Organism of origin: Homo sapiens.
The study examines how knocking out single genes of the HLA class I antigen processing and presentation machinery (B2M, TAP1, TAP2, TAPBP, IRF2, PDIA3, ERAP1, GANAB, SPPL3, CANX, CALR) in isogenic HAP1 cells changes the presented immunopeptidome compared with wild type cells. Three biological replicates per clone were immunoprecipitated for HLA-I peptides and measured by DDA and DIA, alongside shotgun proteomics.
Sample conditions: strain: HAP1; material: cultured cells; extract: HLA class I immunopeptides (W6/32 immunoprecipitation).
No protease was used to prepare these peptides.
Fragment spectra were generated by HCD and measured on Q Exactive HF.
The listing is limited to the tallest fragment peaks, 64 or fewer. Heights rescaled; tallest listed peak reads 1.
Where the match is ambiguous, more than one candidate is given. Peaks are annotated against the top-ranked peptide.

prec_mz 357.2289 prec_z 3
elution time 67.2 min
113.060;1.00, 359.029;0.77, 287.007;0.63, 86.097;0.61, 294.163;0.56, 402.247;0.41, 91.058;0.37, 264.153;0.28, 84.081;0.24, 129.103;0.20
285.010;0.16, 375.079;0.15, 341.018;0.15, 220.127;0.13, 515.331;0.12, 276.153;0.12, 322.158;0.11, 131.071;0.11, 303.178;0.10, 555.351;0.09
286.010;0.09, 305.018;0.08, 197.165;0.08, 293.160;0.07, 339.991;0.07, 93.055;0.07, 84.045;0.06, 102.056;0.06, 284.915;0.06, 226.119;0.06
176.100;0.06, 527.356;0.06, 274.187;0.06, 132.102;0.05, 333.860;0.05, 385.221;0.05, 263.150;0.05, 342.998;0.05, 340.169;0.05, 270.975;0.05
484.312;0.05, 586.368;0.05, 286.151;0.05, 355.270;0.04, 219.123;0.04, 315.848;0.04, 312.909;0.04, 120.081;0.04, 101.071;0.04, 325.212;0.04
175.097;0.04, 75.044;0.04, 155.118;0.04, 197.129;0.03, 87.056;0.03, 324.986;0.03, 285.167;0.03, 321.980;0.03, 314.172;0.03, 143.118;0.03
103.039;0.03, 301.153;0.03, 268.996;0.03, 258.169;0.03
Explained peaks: 86.097 immonium L/I, 402.247 y3, 84.081 immonium K-NH3, 515.331 y4, 555.351 b5, 84.045 immonium E-H2O, 102.056 immonium E, 527.356 a5, 274.187 y2, 385.221 y3-NH3, 484.312 b4, 586.368 y5, 355.270 b3, 101.071 immonium Q, 258.169 y4++
Best match: KILEALQRV, probability 0.99
Calculated mass: 1068.6655 Da
Explained intensity: 23%
Bond coverage: 5 of 8
Source protein: ATPase family AAA domain-containing protein 2 (ATAD2, Q6PL18)
Location: 715-723
Organism: Homo sapiens
Measured neutral mass: 1068.665 Da
Order taken from the database: K1-L3, R8-V9